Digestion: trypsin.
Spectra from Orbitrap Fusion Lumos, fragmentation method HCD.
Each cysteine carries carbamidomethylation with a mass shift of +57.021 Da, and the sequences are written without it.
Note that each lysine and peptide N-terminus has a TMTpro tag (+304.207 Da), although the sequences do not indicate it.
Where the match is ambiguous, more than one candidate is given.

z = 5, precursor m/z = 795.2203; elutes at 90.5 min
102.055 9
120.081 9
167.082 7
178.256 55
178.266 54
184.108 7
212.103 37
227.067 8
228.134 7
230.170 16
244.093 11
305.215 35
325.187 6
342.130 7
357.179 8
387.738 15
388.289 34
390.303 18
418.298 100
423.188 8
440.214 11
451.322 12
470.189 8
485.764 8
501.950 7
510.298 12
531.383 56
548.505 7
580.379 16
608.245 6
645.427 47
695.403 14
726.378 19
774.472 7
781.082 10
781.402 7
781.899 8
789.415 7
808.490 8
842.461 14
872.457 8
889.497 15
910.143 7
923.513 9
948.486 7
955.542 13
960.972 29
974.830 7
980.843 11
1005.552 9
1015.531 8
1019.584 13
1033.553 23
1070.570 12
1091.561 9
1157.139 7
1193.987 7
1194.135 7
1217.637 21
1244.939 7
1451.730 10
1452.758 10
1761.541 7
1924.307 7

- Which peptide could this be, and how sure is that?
  - ILNEDGSPNLDFKPEDQPHFDIKDEF | 99%

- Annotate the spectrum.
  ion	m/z
immonium E	102.06
immonium F	120.08
int(PN-CO)	184.11
int(PN)	212.10
int(LN)	228.13
int(NE)	244.09
whole tag	305.22
int(PNL)	325.19
int(PED)	342.13
int(LNE)	357.18
a1	390.30
b1	418.30
int(PNLD)	440.21
int(PEDQ)	470.19
b2	531.38
int(FK)	580.38
b3	645.43
int(DFK)	695.40
y9++	726.38
b4	774.47
y10-H2O++	781.40
y10-NH3++	781.90
int(LDFK)	808.49
y4	842.46
b5	889.50
y17+++	910.14
y5	955.54
y13++	960.97
a7	1005.55
b7-H2O	1015.53
int(PNLDFK)	1019.58
b7	1033.55
y6	1070.57
y7	1217.64

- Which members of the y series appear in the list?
  y4, y5, y6, y7, y9, y13 and y17.